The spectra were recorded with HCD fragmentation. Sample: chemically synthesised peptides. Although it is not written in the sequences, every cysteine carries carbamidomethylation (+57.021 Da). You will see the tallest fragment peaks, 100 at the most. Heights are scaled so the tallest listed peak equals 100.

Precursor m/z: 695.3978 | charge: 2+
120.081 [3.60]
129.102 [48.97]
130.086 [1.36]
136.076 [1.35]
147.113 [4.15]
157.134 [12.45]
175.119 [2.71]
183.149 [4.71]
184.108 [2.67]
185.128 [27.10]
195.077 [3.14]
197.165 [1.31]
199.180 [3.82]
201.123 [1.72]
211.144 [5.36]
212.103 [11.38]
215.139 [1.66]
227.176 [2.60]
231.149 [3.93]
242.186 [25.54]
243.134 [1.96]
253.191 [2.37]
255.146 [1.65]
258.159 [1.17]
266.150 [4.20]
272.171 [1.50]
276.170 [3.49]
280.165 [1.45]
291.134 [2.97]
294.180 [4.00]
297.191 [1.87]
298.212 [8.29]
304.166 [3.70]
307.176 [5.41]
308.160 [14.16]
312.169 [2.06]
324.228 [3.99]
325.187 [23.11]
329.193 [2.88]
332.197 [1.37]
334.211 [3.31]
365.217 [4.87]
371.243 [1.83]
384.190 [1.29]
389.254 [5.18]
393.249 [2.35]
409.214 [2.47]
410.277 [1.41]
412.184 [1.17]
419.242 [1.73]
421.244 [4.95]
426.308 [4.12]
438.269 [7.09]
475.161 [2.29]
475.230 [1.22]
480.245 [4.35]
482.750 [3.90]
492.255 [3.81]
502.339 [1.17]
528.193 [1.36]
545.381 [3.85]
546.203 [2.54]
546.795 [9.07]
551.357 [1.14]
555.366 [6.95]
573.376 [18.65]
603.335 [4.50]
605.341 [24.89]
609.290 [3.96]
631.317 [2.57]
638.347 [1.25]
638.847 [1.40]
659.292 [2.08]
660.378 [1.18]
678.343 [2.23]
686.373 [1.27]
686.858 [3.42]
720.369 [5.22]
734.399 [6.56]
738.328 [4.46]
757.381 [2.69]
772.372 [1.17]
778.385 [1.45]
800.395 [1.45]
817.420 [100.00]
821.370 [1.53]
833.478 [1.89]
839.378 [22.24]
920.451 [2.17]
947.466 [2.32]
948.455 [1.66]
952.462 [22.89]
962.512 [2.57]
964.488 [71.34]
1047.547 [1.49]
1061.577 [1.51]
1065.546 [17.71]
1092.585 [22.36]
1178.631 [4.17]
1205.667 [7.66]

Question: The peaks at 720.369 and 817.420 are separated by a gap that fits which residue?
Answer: Difference 97.051, in line with proline (P) (residue mass 97.053).

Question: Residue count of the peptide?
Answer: The peptide has 12 residues.

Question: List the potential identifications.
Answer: {"ALLKFPDIYGPR": "firm, 99%"}

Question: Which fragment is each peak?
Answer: 175.12 is y1, 272.17 is y2, 329.19 is y3, 492.26 is y4, 605.34 is y5, 720.37 is y6, 817.42 is y7, 409.21 is y7^2, 964.49 is y8, 482.75 is y8^2, 1092.59 is y9, 546.80 is y9^2, 1205.67 is y10, 603.34 is y10^2, 185.13 is b2, 298.21 is b3, 426.31 is b4, 573.38 is b5, 255.15 is y2-NH3, 312.17 is y3-NH3, 475.23 is y4-NH3, 800.40 is y7-NH3, 947.47 is y8-NH3, 555.37 is b5-H2O, 157.13 is a2, 545.38 is a5, 199.18 is internal-LL-CO, 227.18 is internal-LL, 242.19 is internal-LK, 276.17 is internal-KF, 389.25 is internal-LKF, 502.34 is internal-LLKF, 120.08 is immonium F, 136.08 is immonium Y
Probable co-eluting peptide: NPLLITEEDAFK (2+, m/z 695.37): 147.11 is y1, 212.10 is b2, 294.18 is y2, 325.19 is b3, 365.22 is y3, 438.27 is b4, 480.25 is y4, 551.36 is b5, 609.29 is y5, 738.33 is y6, 839.38 is y7, 952.46 is y8, 1065.55 is y9, 1178.63 is y10